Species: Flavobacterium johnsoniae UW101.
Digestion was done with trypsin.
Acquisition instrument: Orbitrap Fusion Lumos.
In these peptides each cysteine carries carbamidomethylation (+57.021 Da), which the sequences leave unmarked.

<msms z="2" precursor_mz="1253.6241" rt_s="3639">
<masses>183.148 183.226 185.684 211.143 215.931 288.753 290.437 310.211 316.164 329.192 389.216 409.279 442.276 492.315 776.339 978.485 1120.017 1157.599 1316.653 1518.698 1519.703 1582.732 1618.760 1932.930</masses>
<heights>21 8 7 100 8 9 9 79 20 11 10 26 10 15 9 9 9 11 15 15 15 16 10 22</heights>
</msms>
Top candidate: [+26.0157]-LAVVTPAFVSDCLETLEEIAM[+15.9949]R - weak
Observed mass: 2505.234 Da
Labelled peaks: {"y8": 978.485, "b2": 211.143, "b3": 310.211, "b4": 409.279, "y3-CH4SO": 329.192, "y4-CH4SO": 442.276, "y11-CH4SO": 1316.653, "y13-CH4SO": 1518.698, "y17-CH4SO": 1932.930, "b5-H2O": 492.315, "a2": 183.148, "internal-PAF": 316.164, "y13-CH4SO M+1": 1519.703}